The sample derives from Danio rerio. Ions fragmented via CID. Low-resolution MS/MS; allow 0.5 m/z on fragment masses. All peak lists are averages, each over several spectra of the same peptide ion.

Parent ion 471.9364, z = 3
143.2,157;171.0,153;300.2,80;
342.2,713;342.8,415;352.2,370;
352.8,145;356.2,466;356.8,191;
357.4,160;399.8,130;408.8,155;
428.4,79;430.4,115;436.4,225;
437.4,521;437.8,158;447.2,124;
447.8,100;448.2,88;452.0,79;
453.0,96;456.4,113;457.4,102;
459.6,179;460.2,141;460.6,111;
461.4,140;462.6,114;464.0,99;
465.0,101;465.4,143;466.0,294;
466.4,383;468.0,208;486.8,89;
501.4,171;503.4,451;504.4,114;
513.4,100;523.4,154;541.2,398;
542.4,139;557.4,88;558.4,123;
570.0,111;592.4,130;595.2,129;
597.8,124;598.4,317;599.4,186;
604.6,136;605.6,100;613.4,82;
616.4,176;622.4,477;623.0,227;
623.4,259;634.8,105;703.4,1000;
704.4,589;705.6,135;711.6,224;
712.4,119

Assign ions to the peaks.
a2 = 143.2, b3 = 300.2, y6 2+ = 352.2, b7 2+ = 356.2, b8 2+ or y7-H2O 2+ = 399.8, y7 2+ = 408.8, y8-H2O 2+ = 428.4, y8 2+ = 437.4, b9 2+ = 456.4, prec-H2O 3+ = 466.4, y9 2+ = 501.4, y4 = 503.4, y4 iso1 = 504.4, b10 2+ or a5 = 513.4, b5 = 541.2, b11 2+ = 570.0, b6 = 598.4, y5 = 616.4, y11 2+ = 622.4, y6 = 703.4, y6 iso1 = 704.4, b7 = 711.6, b7 iso1 = 712.4

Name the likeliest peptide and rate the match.
GIEIQGISLNLEK, probability 99%

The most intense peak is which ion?
Ion y6 is the peak at m/z 703.4: the last 6 residues (SLNLEK), charge 1+.

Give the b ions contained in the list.
b3, b5, b6, b7, b9 and b11.

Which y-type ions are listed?
y4, y5, y6, y7, y8, y9 and y11.